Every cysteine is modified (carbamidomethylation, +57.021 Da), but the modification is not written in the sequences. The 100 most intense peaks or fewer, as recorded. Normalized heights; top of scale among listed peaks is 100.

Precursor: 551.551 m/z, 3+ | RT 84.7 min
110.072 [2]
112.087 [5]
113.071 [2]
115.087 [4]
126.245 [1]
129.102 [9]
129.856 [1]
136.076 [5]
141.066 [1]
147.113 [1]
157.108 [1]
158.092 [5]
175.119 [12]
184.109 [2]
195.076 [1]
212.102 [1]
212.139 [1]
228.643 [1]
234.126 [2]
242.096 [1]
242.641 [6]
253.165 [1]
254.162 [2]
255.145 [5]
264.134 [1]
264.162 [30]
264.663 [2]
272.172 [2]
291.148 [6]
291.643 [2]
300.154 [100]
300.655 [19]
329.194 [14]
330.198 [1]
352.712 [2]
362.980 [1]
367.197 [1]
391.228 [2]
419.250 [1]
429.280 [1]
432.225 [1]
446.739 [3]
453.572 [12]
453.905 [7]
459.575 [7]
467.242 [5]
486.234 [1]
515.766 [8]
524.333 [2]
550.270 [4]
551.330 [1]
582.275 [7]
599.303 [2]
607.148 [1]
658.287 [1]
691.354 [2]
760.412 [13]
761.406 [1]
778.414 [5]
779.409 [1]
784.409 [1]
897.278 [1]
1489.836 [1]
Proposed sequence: RRGNDPLT(+79.97)S(+79.97)S(+79.97)PGR
Confidence: 0.90
Other possibilities: nothing close
Modified residues: phosphorylation on T8, phosphorylation on S9 and phosphorylation on S10 | Chemical formula: C56H100N23O29P3 | Monoisotopic mass: 1651.6270 Da | Share of listed intensity explained: 52% | Bond coverage: 5 of 12 | From protein: DNA replication licensing factor MCM2 (MCM2, P49736) | Location: 18-30 | Order taken from the database: G3-N4, P6-S10, P11-G12
Annotation:
mz,ion
112.09,immonium R-NH3
157.11,b2^2+
158.09,y1-NH3
175.12,y1
234.13,b4-NH3^2+
242.64,b4^2+
291.15,b5-H2O^2+
291.64,b5-NH3^2+
300.15,b5^2+
300.66,b5^2+ isotope
329.19,y3
330.20,y3 isotope
446.74,b8-H3PO4^2+
582.28,b5-NH3
599.30,b5

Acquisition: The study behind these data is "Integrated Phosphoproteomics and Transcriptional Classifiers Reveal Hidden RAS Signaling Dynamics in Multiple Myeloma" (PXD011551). Sample origin: Homo sapiens. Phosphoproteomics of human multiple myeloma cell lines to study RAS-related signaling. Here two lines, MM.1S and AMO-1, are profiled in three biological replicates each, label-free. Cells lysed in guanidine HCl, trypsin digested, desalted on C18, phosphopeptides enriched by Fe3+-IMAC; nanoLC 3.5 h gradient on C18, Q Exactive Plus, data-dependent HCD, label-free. Sample details: health: multiple myeloma; strain: MM.1S; extract: phosphopeptide enrichment (Fe3+-IMAC). The protein sample was treated with trypsin for digestion. The spectra come from Q Exactive Plus, and fragmentation was by HCD.